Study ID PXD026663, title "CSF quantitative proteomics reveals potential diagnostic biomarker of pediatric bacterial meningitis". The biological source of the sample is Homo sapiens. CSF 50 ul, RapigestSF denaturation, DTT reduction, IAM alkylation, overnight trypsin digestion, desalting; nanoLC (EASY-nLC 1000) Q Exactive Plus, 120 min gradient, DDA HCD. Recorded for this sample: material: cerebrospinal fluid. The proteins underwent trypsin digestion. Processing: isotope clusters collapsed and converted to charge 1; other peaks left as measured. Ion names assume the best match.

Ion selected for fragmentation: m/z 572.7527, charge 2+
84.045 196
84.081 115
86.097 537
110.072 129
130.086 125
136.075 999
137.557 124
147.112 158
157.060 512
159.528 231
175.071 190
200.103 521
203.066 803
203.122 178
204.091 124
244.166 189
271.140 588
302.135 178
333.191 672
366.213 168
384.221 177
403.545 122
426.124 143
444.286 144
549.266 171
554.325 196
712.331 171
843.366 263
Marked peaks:
| m/z | ion |
|---|---|
| 147.112 | y1 +K |
| 333.191 | y2 +W |
| 549.266 | y4 +TD |
| 712.331 | y5 +Y |
| 843.366 | y6 +M |
| 203.066 | b2 +SD |
| 302.135 | b3 +V |
| 130.086 | y1-NH3 |
| 175.071 | a2 |
| 84.081 | immonium K-NH3 |
| 136.075 | immonium Y |
Likeliest peptide: SDVMYTDWK (high, 99%)
Error: +0.2 ppm
Bond coverage: 6 of 8
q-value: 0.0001
Neutral mass: 1143.491 Da